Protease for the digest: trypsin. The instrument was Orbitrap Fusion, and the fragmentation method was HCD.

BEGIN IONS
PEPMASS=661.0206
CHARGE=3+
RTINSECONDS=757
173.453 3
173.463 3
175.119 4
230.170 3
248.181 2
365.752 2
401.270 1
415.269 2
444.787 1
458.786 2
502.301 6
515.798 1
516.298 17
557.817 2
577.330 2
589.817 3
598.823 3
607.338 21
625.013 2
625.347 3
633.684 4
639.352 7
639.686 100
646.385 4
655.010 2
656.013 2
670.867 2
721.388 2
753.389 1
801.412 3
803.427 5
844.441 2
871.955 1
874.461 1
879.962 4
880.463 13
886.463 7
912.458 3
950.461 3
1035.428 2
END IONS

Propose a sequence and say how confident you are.
(tmt)-GK(tmt)NASDM(ox)PETITSR
Estimated confidence: 0.99
Lower-ranked matches: none

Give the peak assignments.
175.119 (y1 +R); 577.330 (y5); 803.427 (y7 +PE); 950.461 (y8 +M(ox)); 415.269 (b4++); 458.786 (b5++ +S); 516.298 (b6++ +D); 589.817 (b7++ +M(ox)); 753.389 (b10++ +PET); 886.463 (y8-CH4SO); 801.412 (b11-NH3++); 639.686 (prec-CH4SO+++); 655.010 (prec-H2O+++); 230.170 (cleaved tag)